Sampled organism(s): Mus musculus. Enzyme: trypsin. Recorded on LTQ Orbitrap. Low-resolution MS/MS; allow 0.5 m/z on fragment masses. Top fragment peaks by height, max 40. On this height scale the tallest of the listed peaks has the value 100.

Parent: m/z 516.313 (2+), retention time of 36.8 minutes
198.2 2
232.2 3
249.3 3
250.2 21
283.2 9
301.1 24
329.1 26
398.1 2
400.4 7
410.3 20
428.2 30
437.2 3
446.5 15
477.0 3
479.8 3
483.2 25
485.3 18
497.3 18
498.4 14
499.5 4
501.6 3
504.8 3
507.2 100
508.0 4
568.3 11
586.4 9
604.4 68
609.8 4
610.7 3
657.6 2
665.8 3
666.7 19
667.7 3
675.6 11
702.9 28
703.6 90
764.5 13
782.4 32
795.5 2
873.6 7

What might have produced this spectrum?
GTGIVSAPVPK(+6)
Confidence: firm

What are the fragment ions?
  198.2 b3-H2O
  232.2 y2-H2O
  250.2 y2
  301.1 a4
  329.1 b4
  410.3 b5-H2O
  428.2 b5 or y4-H2O
  437.2 y9++
  446.5 y4
  497.3 b6-H2O
  507.2 prec-H2O++
  568.3 b7-H2O
  586.4 b7
  604.4 y6
  703.6 y7
  764.5 b9-H2O
  782.4 b9
  873.6 y9